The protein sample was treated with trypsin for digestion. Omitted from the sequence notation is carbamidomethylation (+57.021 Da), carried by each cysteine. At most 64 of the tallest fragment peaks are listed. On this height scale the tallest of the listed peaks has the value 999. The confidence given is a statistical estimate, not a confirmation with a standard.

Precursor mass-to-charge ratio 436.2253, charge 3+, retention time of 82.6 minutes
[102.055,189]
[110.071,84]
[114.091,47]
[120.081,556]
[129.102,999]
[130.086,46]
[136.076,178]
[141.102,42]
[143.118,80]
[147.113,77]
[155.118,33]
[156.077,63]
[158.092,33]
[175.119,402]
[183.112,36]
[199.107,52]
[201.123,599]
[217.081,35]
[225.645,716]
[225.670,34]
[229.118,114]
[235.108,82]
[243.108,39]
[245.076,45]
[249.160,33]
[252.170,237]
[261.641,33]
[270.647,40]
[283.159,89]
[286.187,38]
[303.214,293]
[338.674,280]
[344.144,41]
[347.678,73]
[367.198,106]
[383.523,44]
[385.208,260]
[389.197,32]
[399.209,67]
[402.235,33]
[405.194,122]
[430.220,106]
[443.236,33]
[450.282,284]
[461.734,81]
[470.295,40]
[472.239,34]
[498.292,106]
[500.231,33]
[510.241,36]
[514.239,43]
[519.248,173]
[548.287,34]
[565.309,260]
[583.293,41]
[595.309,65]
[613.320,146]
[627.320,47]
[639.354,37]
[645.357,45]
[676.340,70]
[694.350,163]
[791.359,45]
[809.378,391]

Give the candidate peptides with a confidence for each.
1. [Formyl]-LKDIDEDFKR | 90%

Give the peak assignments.
102.06 (Imm-E), 114.09 (a1), 120.08 (Imm-F), 158.09 (y1-NH3), 175.12 (y1), 201.12 (int(DI-CO)), 217.08 (int(DE-CO)), 225.65 (y3²⁺), 229.12 (int(DI)), 245.08 (int(DE)), 252.17 (b2-H2O), 283.16 (y4²⁺), 286.19 (y2-NH3), 303.21 (y2), 338.67 (y5-H2O²⁺), 344.14 (int(DID)), 347.68 (y5²⁺), 367.20 (b3-H2O), 385.21 (b3), 389.20 (y9³⁺), 405.19 (y6²⁺), 430.22 (p-H2O³⁺), 450.28 (y3), 461.73 (y7²⁺), 470.30 (a4), 472.24 (int(KDID)), 498.29 (b4), 510.24 (y8-H2O²⁺), 519.25 (y8²⁺), 548.29 (y4-NH3), 565.31 (y4), 583.29 (y9²⁺), 595.31 (b5-H2O), 613.32 (b5), 676.34 (y5-H2O), 694.35 (y5), 809.38 (y6)